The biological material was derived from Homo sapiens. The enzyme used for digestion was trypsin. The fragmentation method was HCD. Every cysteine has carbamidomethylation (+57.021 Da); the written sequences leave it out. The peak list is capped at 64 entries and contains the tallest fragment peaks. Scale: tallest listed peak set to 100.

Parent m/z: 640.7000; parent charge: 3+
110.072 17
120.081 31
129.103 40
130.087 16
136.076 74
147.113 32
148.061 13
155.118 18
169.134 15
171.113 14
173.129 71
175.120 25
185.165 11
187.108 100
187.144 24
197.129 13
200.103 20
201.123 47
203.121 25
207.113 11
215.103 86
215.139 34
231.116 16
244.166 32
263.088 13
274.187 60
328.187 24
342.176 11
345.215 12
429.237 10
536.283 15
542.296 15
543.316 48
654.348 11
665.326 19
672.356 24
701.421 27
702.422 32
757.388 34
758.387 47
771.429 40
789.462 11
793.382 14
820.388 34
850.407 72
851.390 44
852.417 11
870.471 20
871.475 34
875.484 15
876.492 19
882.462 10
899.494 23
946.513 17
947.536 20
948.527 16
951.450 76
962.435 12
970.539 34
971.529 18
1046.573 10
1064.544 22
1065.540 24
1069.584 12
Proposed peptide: TVVNQPVLVAQVEPTTPK (99%)
Modified residues: none
Molecular formula: C86H146N22O27
Calculated mass: 1919.0728 Da
Error: +2.8 ppm
Share of listed intensity explained: 29%
Protein's organism: Homo sapiens
Precursor neutral mass: 1919.078 Da
Fragment ions: 173.129 = a2 | 543.316 = y5 | 201.123 = b2 | 771.429 = y7 | 129.103 = y1-H2O | 970.539 = y9 | 244.166 = y2 | 147.113 = y1 | 328.187 = y3-NH3 | 672.356 = y6 | 899.494 = y8 | 130.087 = y1-NH3 | 542.296 = b5 | 1069.584 = y10 | 345.215 = y3 | 654.348 = y6-H2O | 342.176 = int VNQ | 429.237 = y4-NH3 | 882.462 = y8-NH3